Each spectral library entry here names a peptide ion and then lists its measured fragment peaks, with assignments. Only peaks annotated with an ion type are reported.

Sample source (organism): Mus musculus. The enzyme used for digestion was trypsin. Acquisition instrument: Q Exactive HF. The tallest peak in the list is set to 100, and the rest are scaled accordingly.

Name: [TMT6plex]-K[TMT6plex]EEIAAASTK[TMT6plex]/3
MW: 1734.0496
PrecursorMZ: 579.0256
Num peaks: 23
102.055 7 imm. E
230.170 100 intact tag
358.739 22 b(2)^2
376.276 57 y(1)
423.260 96 b(3)^2
477.324 20 y(2)
479.803 30 b(4)^2
515.322 45 b(5)^2
550.840 27 b(6)^2
564.356 31 y(3)
586.359 10 b(7)^2
587.428 6 b(1)
620.869 6 b(8)-18^2
629.875 5 b(8)^2
635.394 28 y(4)
706.431 30 y(5)
716.470 7 b(2)
777.468 27 y(6)
817.517 6 a(3)
845.516 18 b(3)
958.596 6 b(4)
1029.632 8 b(5)
1100.678 10 b(6)
How sure: 99%

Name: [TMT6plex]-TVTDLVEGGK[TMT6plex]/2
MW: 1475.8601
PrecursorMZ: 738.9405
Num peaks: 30
201.124 2 internal-VT
230.170 100 intact tag
303.223 17 a(1)
316.149 2 internal-VTD
330.166 2 internal-TDL
331.218 42 b(1)
376.276 16 y(1)
402.291 10 a(2)
412.276 2 b(2)-18
430.287 17 b(2)
433.297 14 y(2)
490.319 35 y(3)
531.337 8 b(3)
601.351 6 y(4)-18
602.335 4 y(4)-17
619.362 28 y(4)
628.349 4 b(4)-18
646.362 77 b(4)
718.432 20 y(5)
729.935 2 parent-18^2
731.452 2 a(5)
759.446 24 b(5)
830.515 2 a(6)
831.515 20 y(6)
858.515 18 b(6)
929.520 2 y(7)-17
946.537 6 y(7)
987.558 9 b(7)
1047.587 6 y(8)
1146.658 5 y(9)
How sure: 99%

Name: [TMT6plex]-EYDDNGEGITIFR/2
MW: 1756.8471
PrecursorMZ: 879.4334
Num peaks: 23
102.056 6 imm. E
112.088 5 imm. R-17
120.081 19 imm. F
136.076 10 imm. Y
158.093 10 y(1)-17
175.119 43 y(1)
230.171 100 intact tag
305.161 9 y(2)-17
322.188 6 y(2)
331.218 14 a(1)
359.213 20 b(1)
522.278 5 b(2)
637.304 13 b(3)
706.426 12 y(6)
752.330 13 b(4)
866.372 6 b(5)
892.491 5 y(8)
923.394 6 b(6)
1006.534 15 y(9)
1052.435 6 b(7)
1109.460 14 b(8)
1121.561 7 y(10)
1399.645 4 y(12)
How sure: 99%